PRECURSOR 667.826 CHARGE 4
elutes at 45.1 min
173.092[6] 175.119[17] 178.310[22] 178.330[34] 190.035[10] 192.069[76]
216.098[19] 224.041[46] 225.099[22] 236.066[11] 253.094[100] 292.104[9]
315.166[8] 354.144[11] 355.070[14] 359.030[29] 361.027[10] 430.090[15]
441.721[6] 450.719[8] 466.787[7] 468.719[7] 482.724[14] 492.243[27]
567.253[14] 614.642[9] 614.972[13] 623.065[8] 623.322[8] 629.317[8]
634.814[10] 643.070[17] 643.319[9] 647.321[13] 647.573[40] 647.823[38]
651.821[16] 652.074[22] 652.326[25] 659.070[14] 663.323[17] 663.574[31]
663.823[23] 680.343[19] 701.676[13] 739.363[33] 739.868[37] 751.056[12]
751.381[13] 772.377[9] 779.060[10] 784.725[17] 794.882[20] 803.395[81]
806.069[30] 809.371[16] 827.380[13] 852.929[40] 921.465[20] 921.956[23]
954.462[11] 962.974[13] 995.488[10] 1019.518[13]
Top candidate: DHTNVLM[+15.9949]HVQGYFRPHIDSTER
Certainty: very strong, 99%
Calculated monoisotopic mass: 2667.2612 Da
Bond coverage: 12 of 21
Order not shown by the fragments: D1-H2, N4-V5, G11-Y12, F13-R14, P15-D18, S19-E21
Identified fragments:
  175.119 y1
  492.243 y4
  954.462 y8
  629.317 y10^2
  739.363 y12^2
  803.395 y13^2
  852.929 y14^2
  921.465 y15^2
  614.642 y15^3
  772.377 y19^3
  806.069 y20^3
  253.094 b2
  354.144 b3
  567.253 b5
  680.343 b6
  827.380 b7
  482.724 b8^2
  794.882 y13-17^2
  809.371 b7-18
  225.099 a2
  651.821 p-64^4
  663.323 p-18^4
  663.574 p-17^4
  216.098 int. TN
  315.166 int. TNV
  614.972 y15^3 M+1
  652.074 p-64^4 M+1
  652.326 p-64^4 M+2
  663.823 p-17^4 M+1
  739.868 y12^2 M+1

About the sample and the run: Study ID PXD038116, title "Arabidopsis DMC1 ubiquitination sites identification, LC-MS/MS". In vitro ubiquitinated recombinant DMC1 reduced with DTT, alkylated with acrylamide, FASP trypsin digestion; nanoLC (EASY-nLC 1200, C18) on Orbitrap Fusion Lumos, data-dependent HCD MS/MS. Experimental condition: organism: Arabidopsis thaliana; material: recombinant DMC1 protein purified from Escherichia coli; treatment: in vitro ubiquitination assay. Proteins were digested with trypsin. The measurements were made on Orbitrap Fusion Lumos.